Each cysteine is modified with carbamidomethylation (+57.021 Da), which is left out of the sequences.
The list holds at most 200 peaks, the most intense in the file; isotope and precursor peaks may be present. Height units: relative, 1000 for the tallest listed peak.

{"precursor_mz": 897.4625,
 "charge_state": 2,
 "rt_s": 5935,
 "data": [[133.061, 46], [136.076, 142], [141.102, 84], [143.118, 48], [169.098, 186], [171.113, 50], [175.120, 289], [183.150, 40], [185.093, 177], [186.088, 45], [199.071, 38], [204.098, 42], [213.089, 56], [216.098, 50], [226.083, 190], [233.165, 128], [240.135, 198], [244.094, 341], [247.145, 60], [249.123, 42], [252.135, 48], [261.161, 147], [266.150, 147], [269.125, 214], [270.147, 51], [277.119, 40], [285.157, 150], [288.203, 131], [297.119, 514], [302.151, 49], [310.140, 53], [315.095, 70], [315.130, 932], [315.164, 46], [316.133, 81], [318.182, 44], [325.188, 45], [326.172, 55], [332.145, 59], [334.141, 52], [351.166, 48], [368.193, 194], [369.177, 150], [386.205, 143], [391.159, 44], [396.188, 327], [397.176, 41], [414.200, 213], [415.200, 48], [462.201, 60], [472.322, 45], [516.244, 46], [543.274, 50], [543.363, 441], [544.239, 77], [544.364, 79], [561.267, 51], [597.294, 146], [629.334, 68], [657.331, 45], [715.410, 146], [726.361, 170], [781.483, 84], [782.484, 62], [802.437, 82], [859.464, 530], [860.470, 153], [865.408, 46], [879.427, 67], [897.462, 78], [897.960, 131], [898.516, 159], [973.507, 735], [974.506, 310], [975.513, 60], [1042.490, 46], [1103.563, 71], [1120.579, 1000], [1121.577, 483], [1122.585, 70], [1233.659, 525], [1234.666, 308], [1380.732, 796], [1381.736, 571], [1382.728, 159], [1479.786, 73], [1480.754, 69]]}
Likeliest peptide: ENAVFLFNGSGDAALIR (confidence 0.99)
Chemical formula: C80H124N22O25
Calculated mass: 1792.9108 Da
Matched intensity: 76%
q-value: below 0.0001
Protein match: Beta sliding clamp (Pden_2834, A1B5X4)
Organism: Paracoccus denitrificans
Precursor neutral mass: 1792.910 Da
Stretches of unproven order: E1-N2, G11-D12, A14-L15
Matched peaks:
| m/z | ion |
|---|---|
| 1120.579 | y11 |
| 315.130 | b3 |
| 1380.732 | y13 |
| 973.507 | y10 |
| 1381.736 | y13 isotope |
| 859.464 | y9 |
| 1233.659 | y12 |
| 297.119 | b3-H2O |
| 1121.577 | y11 isotope |
| 543.363 | y5 |
| 244.094 | b2 |
| 396.188 | b4-H2O |
| 974.506 | y10 isotope |
| 1234.666 | y12 isotope |
| 175.120 | y1 |
| 414.200 | b4 |
| 226.083 | b2-H2O |
| 1382.728 | y13 2nd isotope |
| 860.470 | y9 isotope |
| 285.157 | NAV internal |
| 261.161 | FL internal |
| 715.410 | y7 |
| 386.205 | a4 |
| 897.960 | p++ isotope |
| 288.203 | y2 |
| 233.165 | FL-CO internal |
| 802.437 | y8 |
| 316.133 | b3 isotope |
| 544.364 | y5 isotope |
| 897.462 | p++ |
| 544.239 | b5-NH3 |
| 1479.786 | y14 |
| 1103.563 | y11-NH3 |
| 1122.585 | y11 2nd isotope |
| 247.145 | VF internal |
| 975.513 | y10 2nd isotope |
| 561.267 | b5 |
| 171.113 | AV internal |
| 216.098 | a2 |
| 415.200 | b4 isotope |
| 143.118 | AV-CO internal |
| 472.322 | y4 |
| 657.331 | b6-NH3 |
| 186.088 | NA internal |
| 318.182 | AVF internal |
| 397.176 | b4-NH3 |

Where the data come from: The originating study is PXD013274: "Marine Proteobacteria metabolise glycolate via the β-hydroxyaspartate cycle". Taxonomy: Paracoccus denitrificans PD1222. The study asks how marine Proteobacteria assimilate glyoxylate derived from glycolate, and proposes the β-hydroxyaspartate cycle. The proteome of Paracoccus denitrificans grown on glycolate was compared with growth on succinate, with four replicate cultures per carbon source. The sample: strain: PD1222; material: cells; time: mid-exponential phase; extract: SDS lysate, tryptic peptides (SP3). Proteins were subjected to digestion with trypsin. Instrument of acquisition: Q Exactive.